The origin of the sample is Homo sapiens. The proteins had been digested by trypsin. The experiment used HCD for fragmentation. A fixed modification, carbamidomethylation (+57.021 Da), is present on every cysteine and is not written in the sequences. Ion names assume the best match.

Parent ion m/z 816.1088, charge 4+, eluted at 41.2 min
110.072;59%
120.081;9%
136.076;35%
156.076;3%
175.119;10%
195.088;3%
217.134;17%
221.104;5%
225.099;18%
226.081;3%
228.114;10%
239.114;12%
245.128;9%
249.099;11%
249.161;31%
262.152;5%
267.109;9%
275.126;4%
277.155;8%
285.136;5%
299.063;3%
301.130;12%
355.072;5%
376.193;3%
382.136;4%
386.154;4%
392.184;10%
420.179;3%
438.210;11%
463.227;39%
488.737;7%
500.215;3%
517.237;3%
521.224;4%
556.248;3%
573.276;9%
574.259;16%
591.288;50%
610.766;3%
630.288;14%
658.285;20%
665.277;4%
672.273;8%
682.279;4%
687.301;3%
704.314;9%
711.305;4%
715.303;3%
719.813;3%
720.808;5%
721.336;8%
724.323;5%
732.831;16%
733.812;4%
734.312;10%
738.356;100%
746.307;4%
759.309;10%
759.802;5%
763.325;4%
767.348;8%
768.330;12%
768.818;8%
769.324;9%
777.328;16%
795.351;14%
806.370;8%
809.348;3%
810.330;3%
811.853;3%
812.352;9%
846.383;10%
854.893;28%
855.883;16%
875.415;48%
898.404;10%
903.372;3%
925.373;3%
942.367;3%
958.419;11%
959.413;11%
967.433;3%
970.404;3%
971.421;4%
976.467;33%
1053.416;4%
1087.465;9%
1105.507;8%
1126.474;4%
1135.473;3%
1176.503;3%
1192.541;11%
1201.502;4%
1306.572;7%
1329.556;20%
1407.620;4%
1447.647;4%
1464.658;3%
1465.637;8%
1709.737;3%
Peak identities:
- y1 +R, 175.119
- y2 +S, 262.152
- y3 +N, 376.193
- y4 +S, 463.227
- y5 +Q, 591.288
- y6 +F, 738.356
- y7 +H, 875.415
- y7++, 438.210
- y8 +T, 976.467
- y8++, 488.737
- y9 +E, 1105.507
- y10 +S, 1192.541
- y11 +N, 1306.572
- y12 +T, 1407.620
- y12++, 704.314
- y13 +G, 1464.658
- y13++, 732.831
- y14++ +F, 806.370
- y15++ +P, 854.893
- y16++ +S, 898.404
- b2 +YL, 277.155
- b3 +D, 392.184
- b4 +E, 521.224
- b5 +H, 658.285
- b6 +H, 795.351
- b7 +Y, 958.419
- b8 +E, 1087.465
- b9 +N, 1201.502
- b10 +Q, 1329.556
- b10++, 665.277
- b11++ +H, 733.812
- b12++ +S, 777.328
- y2-NH3, 245.128
- y5-H2O, 573.276
- y5-NH3, 574.259
- y6-NH3, 721.336
- y13-NH3, 1447.647
- y13-NH3++, 724.323
- y15-NH3++, 846.383
- b12-H2O++, 768.330
- b12-NH3++, 768.818
- a2, 249.161
- a5, 630.288
- a6, 767.348
- p-NH3++++, 811.853
- internal TH-H2O, 221.104
- internal HS, 225.099
- internal TH, 239.114
- internal EH-H2O, 249.099
- internal EH, 267.109
- internal HH, 275.126
- internal HF, 285.136
- internal HY, 301.130
- internal DEH, 382.136
- H immonium, 110.072
- F immonium, 120.081
- Y immonium, 136.076
- b12-NH3++ isotope, 769.324
Match: YLDEHHYENQHSPFGTNSETHFQSNSR (99%)
Modifications: none | Precursor error: +3.9 ppm | Matched intensity: 80% | Bonds covered: 25 of 26 | Species: Homo sapiens | Neutral mass: 3260.406 Da | Residues the ladder does not order: Y1-L2